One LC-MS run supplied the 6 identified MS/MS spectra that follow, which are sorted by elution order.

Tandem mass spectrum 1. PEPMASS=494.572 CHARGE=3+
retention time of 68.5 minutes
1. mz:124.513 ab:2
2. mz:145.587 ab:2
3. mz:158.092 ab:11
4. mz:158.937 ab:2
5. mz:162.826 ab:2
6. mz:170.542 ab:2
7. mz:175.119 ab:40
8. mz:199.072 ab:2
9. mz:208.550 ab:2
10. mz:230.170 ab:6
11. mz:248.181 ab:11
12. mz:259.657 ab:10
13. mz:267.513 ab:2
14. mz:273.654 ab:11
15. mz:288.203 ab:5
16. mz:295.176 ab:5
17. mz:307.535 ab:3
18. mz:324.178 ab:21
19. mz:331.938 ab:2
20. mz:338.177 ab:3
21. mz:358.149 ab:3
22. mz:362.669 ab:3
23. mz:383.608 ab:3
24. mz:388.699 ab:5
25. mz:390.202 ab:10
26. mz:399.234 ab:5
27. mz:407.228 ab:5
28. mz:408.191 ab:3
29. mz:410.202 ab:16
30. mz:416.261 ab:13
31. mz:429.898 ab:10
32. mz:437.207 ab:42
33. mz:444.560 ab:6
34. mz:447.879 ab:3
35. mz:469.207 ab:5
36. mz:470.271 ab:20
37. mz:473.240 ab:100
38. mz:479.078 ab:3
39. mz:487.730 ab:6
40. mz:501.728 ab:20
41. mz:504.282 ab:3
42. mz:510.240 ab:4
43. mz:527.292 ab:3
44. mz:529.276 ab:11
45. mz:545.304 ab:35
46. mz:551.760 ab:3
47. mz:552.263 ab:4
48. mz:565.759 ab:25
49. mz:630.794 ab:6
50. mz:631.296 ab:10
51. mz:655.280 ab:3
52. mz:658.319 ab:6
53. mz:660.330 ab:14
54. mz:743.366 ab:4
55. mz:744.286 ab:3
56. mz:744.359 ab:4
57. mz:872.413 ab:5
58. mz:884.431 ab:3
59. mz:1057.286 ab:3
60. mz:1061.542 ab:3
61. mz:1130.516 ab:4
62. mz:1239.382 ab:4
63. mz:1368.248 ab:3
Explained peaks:
y1 175.119
y2 288.203
y3 416.261
y4 545.304
y5 660.330
b1 390.202
b2²⁺ 273.654
b3²⁺ 338.177
b5²⁺ 469.207
y1-NH3 158.092
y3-NH3 399.234
y4-H2O 527.292
y6-CH4SO 743.366
y7-CH4SO 872.413
b2-NH3 529.276
b3-NH3 658.319
b7-CH4SO 1130.516
parent-CH4SO³⁺ 473.240
cleaved tag 230.170
Best hit: [+229.1629]-C[+57.0215]REM[+15.9949]DEQIR, confident, 99%

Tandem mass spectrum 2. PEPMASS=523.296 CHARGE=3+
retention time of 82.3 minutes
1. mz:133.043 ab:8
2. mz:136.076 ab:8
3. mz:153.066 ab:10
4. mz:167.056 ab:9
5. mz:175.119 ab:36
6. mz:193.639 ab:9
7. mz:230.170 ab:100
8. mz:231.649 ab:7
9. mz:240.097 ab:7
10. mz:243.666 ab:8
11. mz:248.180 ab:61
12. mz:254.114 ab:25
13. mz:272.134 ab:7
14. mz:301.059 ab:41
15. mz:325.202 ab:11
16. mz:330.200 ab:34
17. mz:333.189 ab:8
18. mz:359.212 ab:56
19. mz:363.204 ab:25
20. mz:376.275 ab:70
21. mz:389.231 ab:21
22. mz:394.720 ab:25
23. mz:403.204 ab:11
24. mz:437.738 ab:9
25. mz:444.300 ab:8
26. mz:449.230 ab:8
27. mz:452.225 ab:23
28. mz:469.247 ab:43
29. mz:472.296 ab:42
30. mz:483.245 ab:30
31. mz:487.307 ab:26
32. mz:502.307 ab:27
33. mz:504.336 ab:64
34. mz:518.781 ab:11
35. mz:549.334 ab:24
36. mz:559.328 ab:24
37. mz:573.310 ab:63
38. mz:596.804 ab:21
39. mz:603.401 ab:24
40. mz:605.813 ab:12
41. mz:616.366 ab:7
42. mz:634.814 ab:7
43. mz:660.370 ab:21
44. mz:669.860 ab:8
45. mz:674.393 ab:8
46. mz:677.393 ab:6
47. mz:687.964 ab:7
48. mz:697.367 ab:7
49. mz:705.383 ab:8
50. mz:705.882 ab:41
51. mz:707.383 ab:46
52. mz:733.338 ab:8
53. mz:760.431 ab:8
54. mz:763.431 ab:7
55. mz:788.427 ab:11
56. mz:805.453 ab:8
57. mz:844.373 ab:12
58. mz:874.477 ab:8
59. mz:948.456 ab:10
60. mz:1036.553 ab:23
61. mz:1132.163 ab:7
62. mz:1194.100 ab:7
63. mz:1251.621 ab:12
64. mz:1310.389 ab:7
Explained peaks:
y1 376.275
y2 504.336
y3 603.401
y4 763.431
b1²⁺ 193.639
b2 549.334
b3 677.393
b4 805.453
b5²⁺ 483.245
b7²⁺ 596.804
y2-NH3 487.307
y5-NH3²⁺ 437.738
b3-NH3 660.370
b4-NH3 788.427
b4-NH3²⁺ 394.720
b5-NH3 948.456
immonium C(cam) 133.043
immonium Y 136.076
cleaved tag 230.170
Best hit: [+229.1629]-RYQQC[+57.0215]VQK[+229.1629], confident, 99%

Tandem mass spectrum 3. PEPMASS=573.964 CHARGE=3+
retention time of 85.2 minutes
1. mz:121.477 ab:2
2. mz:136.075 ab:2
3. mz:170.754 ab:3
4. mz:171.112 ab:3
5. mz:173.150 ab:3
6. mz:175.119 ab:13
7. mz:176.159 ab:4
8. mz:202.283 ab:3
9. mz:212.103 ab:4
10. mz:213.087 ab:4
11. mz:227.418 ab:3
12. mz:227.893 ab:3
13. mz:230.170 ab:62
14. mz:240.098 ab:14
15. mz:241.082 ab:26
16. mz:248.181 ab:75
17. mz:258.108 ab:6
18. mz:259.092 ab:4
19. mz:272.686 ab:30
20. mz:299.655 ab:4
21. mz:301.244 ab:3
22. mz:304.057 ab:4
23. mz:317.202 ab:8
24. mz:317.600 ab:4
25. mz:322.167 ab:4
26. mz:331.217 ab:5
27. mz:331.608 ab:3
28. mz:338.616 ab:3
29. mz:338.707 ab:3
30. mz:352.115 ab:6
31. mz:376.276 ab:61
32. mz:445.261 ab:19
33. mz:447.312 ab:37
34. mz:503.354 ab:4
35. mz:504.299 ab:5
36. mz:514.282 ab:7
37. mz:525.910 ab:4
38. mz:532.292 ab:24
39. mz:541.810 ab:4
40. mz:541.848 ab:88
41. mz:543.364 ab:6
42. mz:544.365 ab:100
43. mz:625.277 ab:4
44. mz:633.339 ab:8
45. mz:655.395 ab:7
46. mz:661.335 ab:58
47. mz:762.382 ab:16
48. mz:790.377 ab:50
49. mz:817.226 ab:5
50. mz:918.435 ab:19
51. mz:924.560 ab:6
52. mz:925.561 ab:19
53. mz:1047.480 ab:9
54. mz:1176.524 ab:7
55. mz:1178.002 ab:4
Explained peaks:
y1 376.276
y2 447.312
y3 544.365
y3²⁺ 272.686
b1 317.202
b2 445.261
b3 532.292
b4 661.335
b5 790.377
b6 918.435
b7 1047.480
b8 1176.524
y4-H2O 655.395
b3-H2O 514.282
a3 504.299
a4 633.339
a5 762.382
internal-EQ-H2O 240.098
internal-EE-H2O 241.082
internal-EQ 258.108
internal-EE 259.092
cleaved tag 230.170
Best hit: [+229.1629]-SQSEEQEEPAK[+229.1629], confident, 99%

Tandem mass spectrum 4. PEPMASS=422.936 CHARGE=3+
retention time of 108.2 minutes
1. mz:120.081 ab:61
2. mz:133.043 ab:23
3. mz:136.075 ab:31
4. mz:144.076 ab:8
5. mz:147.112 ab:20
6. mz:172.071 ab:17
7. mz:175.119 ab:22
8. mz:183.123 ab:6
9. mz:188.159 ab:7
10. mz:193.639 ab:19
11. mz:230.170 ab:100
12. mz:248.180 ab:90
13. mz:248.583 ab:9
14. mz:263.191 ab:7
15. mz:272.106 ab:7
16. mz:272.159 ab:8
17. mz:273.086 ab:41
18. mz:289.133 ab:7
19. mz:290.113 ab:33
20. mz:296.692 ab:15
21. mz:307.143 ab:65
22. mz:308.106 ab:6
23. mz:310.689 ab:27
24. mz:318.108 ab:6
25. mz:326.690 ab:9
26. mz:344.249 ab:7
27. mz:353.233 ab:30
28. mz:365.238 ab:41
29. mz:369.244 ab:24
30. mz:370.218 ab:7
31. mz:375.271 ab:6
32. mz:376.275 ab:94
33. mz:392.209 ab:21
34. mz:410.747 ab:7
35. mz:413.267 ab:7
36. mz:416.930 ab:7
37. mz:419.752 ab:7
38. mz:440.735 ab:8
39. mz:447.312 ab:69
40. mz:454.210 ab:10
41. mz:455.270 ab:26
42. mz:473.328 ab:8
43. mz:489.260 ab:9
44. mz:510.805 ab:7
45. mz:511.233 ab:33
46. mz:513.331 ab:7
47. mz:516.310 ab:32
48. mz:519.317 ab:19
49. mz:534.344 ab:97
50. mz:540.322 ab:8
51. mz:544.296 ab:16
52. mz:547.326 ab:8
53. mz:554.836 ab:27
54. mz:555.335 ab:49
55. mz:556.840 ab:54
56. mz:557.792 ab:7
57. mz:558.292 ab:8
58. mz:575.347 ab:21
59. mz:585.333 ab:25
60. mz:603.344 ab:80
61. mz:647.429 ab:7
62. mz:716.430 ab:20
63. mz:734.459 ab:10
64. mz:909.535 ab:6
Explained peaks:
y1 376.275
y2 447.312
y3 534.344
y4 647.429
y5 734.459
b1²⁺ 193.639
b3²⁺ 310.689
b5²⁺ 410.747
b2-NH3 516.310
b3-NH3 603.344
b4-NH3 716.430
parent-H2O³⁺ 416.930
internal-LSA 272.159
immonium F 120.081
cleaved tag 230.170
Best hit: [+229.1629]-RFSLSAK[+229.1629], confident, 99%

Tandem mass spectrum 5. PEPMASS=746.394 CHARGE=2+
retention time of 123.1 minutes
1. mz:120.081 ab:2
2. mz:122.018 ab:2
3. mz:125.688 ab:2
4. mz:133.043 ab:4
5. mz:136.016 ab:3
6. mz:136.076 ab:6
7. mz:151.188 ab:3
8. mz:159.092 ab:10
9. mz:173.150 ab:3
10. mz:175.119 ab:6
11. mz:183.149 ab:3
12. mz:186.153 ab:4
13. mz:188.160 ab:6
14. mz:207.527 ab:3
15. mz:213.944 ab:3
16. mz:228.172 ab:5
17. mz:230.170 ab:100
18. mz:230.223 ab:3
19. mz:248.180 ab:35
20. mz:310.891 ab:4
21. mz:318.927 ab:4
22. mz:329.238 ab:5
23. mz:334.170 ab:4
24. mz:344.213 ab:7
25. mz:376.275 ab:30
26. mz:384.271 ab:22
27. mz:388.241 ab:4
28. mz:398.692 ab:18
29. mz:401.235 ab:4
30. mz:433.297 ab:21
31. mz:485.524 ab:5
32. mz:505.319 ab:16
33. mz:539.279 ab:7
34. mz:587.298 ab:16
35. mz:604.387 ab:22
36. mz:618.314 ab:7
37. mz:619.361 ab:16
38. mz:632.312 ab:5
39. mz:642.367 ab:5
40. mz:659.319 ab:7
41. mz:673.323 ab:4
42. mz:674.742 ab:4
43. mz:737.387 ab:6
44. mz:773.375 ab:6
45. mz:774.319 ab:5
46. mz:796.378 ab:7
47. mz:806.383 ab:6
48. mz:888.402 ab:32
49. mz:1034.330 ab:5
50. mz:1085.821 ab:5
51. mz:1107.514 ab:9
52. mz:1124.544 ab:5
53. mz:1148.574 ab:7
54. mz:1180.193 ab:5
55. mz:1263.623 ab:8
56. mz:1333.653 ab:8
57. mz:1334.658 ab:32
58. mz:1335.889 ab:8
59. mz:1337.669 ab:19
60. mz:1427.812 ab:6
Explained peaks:
y1 376.275
y2 505.319
y3 604.387
y8 1148.574
b1 344.213
b2 401.235
b4 587.298
b5 773.375
b6 888.402
parent-H2O²⁺ 737.387
immonium W 159.092
cleaved tag 230.170
Best hit: [+229.1629]-NGGEWDVEK[+229.1629], confident, 99%

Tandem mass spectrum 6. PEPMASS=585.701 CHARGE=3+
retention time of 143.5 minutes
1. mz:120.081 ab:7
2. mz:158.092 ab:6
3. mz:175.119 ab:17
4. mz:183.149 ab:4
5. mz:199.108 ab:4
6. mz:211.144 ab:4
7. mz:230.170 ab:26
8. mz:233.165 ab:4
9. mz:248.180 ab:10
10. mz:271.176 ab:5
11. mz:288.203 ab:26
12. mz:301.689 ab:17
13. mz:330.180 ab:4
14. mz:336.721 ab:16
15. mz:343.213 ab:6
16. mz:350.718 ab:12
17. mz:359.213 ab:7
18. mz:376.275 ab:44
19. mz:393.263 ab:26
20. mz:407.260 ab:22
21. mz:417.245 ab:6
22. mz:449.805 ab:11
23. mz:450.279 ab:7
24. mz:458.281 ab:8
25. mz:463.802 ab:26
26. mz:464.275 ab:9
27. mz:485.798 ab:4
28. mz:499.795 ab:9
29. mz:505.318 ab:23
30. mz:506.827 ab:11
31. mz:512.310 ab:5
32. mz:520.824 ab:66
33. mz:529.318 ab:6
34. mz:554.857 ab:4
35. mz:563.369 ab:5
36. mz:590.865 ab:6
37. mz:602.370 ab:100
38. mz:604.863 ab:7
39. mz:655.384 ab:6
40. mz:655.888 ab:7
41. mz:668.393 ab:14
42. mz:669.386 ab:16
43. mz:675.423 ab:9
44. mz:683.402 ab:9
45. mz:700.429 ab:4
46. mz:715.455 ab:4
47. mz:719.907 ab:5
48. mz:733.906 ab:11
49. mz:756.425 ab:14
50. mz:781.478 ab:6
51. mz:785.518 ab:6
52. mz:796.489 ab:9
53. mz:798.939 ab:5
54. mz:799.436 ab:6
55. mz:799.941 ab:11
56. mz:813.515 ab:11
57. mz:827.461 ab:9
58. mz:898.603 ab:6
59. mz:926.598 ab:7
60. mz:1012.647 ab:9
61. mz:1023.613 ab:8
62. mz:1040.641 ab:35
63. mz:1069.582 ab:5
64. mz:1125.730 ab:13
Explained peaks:
y1 376.275
y2 505.318
y3 602.370
y3²⁺ 301.689
y4 715.455
b4 700.429
b4²⁺ 350.718
b5 813.515
b5²⁺ 407.260
b6 926.598
b6²⁺ 463.802
b7 1040.641
b7²⁺ 520.824
b4-NH3 683.402
b5-NH3 796.489
b7-NH3 1023.613
b7-NH3²⁺ 512.310
a5 785.518
a6 898.603
a7 1012.647
internal-IP-CO 183.149
internal-IP 211.144
cleaved tag 230.170
Best hit: [+229.1629]-RLNSLLNIPEK[+229.1629], confident, 99%
Looks chimeric with: [+229.1629]-EVARLEAPLEELR, 3+, precursor 585.34. Ions: y1 175.119, y2 288.203, y3 417.245, b2 458.281, b3 529.318, y6 756.425, y7 827.461, y9 1069.582

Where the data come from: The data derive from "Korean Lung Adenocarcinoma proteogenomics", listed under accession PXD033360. The sample was sourced from Homo sapiens. Sample conditions: material: lung tissue; clinical group: never-smoker lung adenocarcinoma without EGFR or ALK alteration; extract: tryptic peptides, high-pH reversed-phase fraction, global proteome; fraction: 24. Digested with trypsin. Fragment spectra were generated by HCD and measured on Q Exactive.